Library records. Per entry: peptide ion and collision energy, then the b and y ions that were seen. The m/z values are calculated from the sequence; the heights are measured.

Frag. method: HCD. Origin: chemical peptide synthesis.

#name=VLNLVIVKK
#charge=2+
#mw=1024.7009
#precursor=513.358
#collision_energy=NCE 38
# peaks
147.113 39.99 = y(1)+ | 213.160 54.00 = b(2)+ | 275.208 49.00 = y(2)+ | 327.203 100.00 = b(3)+ | 374.276 30.00 = y(3)+
440.287 45.00 = b(4)+ | 487.360 32.01 = y(4)+ | 539.355 12.00 = b(5)+ | 586.429 28.00 = y(5)+ | 699.513 14.00 = y(6)+
813.556 46.00 = y(7)+ | 926.640 12.00 = y(8)+

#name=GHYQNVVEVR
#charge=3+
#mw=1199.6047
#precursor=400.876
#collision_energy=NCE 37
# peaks
175.119 60.01 = y(1)+ | 195.088 91.99 = b(2)+ | 274.187 100.00 = y(2)+ | 358.151 50.98 = b(3)+ | 403.230 71.00 = y(3)+
486.210 20.00 = b(4)+ | 502.298 85.01 = y(4)+ | 600.253 23.00 = b(5)+ | 601.367 9.00 = y(5)+ | 699.321 3.00 = b(6)+

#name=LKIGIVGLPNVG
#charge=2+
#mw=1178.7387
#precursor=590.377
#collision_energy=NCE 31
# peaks
175.108 24.00 = y(2)+ | 242.186 22.00 = b(2)+ | 289.151 4.00 = y(3)+ | 355.270 9.00 = b(3)+ | 386.203 100.00 = y(4)+
397.779 2.00 = b(8)++ | 412.292 18.01 = b(4)+ | 446.305 3.00 = b(9)++ | 499.287 4.00 = y(5)+ | 503.326 12.00 = b(10)++
525.376 20.00 = b(5)+ | 552.861 6.00 = b(11)++ | 556.309 3.00 = y(6)+ | 624.444 18.99 = b(6)+ | 655.377 6.00 = y(7)+
681.466 16.00 = b(7)+ | 794.550 50.98 = b(8)+ | 891.603 2.00 = b(9)+ | 938.567 3.00 = y(10)+ | 1005.646 41.99 = b(10)+
1066.662 1.00 = y(11)+

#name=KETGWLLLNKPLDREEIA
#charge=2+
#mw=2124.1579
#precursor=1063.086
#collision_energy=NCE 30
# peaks
258.145 8.00 = b(2)+ | 359.193 7.00 = b(3)+ | 416.214 5.00 = b(4)+ | 602.293 20.00 = b(5)+ | 617.325 50.98 = y(5)+
649.359 2.00 = y(11)++ | 705.901 4.00 = y(12)++ | 715.377 34.01 = b(6)+ | 732.352 8.00 = y(6)+ | 762.443 3.00 = y(13)++
828.461 33.01 = b(7)+ | 832.978 6.00 = b(14)++ | 845.436 4.00 = y(7)+ | 855.483 5.00 = y(14)++ | 883.994 13.00 = y(15)++
897.499 7.00 = b(15)++ | 934.517 39.99 = y(16)++ | 941.545 31.01 = b(8)+ | 942.489 100.00 = y(8)+ | 962.020 43.99 = b(16)++
999.039 18.01 = y(17)++ | 1018.562 41.99 = b(17)++ | 1055.588 14.00 = b(9)+ | 1070.584 31.01 = y(9)+ | 1183.683 20.00 = b(10)+
1184.627 50.98 = y(10)+ | 1297.711 36.01 = y(11)+ | 1410.795 20.00 = y(12)+ | 1508.847 2.00 = b(13)+ | 1523.879 6.00 = y(13)+